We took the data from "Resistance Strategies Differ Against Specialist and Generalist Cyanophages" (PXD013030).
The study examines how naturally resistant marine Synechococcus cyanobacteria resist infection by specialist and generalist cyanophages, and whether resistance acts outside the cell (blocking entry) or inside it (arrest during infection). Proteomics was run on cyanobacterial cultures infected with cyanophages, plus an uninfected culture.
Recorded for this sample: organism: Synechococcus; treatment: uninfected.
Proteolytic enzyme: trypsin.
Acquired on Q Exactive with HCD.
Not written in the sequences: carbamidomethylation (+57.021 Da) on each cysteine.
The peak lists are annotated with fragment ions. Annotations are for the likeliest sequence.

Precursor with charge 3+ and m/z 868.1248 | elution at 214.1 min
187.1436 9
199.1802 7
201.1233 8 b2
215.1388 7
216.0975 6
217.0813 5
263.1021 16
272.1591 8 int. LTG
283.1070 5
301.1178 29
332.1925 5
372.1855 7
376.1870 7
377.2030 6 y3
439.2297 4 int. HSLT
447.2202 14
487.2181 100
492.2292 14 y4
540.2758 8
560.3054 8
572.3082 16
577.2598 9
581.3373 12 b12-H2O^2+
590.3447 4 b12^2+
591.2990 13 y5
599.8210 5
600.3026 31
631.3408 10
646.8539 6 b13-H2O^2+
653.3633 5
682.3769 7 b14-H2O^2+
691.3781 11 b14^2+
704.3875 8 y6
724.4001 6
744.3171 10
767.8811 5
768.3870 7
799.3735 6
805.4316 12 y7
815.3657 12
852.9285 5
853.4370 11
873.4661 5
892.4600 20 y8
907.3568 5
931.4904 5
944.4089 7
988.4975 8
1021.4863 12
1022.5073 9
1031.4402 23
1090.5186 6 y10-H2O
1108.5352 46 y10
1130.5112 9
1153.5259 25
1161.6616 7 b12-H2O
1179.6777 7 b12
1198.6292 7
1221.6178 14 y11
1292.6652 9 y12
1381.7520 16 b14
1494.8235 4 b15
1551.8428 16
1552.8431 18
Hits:
  VTVGILHSLTGTMAISESTLVDTEK [very high, 99%]
Chemical formula: C112H192N28O40S | Calculated monoisotopic mass: 2601.3571 Da | Bonds covered: 11 of 24 | Residues the ladder does not order: V1-T2, V3-T12, S16-E17, T23-K25